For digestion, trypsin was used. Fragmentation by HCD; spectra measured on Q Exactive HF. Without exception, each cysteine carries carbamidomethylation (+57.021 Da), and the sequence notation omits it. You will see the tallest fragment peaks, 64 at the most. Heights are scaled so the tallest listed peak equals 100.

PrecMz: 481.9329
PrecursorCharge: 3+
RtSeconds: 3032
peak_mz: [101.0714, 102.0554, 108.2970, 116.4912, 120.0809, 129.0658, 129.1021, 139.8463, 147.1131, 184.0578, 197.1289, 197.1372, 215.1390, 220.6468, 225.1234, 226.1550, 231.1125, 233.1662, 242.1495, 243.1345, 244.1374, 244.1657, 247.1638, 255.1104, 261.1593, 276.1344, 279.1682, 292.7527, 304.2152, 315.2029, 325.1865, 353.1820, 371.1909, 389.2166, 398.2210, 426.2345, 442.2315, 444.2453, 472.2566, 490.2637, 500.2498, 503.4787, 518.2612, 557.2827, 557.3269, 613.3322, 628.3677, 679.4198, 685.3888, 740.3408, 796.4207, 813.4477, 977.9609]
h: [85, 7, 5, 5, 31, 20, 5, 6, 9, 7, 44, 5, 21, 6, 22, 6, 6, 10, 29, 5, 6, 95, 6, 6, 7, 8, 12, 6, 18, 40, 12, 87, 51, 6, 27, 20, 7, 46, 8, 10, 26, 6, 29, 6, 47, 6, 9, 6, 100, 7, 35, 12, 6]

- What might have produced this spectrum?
  1) ELQFLQGAIEAPK, near certain, 99%

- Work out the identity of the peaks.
  101.0714 Q immonium; 102.0554 a1+; 120.0809 F immonium; 129.0658 int GA; 129.1021 y1-H2O+; 147.1131 y1+; 215.1390 a2+; 225.1234 b2-H2O+; 226.1550 y2-H2O+; 233.1662 int FL-CO; 242.1495 int LQ; 243.1345 b2+; 244.1657 y2+; 261.1593 int FL; 276.1344 int QF; 279.1682 y5++; 315.2029 y3+; 353.1820 b3-H2O+; 371.1909 b3+; 389.2166 int LQF; 398.2210 y8-H2O++; 426.2345 y4-H2O+; 444.2453 y4+; 490.2637 a4+; 500.2498 b4-H2O+; 518.2612 b4+; 557.3269 y5+; 613.3322 b5-H2O+; 628.3677 y6+; 685.3888 y7+; 796.4207 y8-NH3+; 813.4477 y8+

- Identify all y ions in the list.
  y1, y2, y3, y4, y5, y6, y7 and y8.